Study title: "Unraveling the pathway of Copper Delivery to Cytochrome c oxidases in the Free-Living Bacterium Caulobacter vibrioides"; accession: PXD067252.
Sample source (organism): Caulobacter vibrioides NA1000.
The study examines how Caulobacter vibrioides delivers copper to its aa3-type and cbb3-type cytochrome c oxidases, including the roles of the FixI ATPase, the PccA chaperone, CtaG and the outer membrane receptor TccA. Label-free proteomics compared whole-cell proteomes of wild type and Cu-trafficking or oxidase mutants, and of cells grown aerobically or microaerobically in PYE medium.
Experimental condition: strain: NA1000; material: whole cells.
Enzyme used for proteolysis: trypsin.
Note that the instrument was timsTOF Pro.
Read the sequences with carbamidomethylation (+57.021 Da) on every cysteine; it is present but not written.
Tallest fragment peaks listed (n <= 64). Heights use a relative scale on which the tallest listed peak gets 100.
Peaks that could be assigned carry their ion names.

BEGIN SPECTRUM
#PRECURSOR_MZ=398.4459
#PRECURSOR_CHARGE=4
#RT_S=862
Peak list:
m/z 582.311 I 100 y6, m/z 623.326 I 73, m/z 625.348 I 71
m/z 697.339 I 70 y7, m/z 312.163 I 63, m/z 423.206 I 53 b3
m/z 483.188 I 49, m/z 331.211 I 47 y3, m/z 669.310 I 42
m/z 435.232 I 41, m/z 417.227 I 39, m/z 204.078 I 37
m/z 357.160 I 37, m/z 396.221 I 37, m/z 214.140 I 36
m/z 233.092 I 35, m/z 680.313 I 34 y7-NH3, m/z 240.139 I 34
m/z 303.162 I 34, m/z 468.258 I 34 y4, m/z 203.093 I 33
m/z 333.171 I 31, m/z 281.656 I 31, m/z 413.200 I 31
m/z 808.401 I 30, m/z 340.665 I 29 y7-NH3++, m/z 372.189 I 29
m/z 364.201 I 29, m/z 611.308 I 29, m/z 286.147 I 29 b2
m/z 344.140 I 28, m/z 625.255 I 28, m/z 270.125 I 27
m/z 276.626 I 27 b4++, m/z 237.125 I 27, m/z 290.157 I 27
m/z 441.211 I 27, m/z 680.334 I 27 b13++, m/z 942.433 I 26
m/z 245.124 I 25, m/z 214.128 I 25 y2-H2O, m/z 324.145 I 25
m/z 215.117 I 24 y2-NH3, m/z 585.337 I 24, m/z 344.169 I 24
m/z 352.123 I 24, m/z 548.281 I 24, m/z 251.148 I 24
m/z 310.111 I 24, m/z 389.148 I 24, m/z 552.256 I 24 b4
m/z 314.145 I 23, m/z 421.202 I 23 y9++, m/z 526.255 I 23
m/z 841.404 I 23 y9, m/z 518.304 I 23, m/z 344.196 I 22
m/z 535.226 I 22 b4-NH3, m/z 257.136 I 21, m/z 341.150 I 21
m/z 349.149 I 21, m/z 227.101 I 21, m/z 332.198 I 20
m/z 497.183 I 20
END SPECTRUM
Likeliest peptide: ERHEVVGSDGGHVGR, probability 90%
Mods: none
Formula: C64H103N25O23
Precursor mass error: -7.1 ppm
Bonds covered: 9 of 14
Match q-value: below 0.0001
Species: Caulobacter vibrioides
Precursor neutral mass: 1589.754 Da
Residues the ladder does not order: E1-R2, G7-S8, G14-R15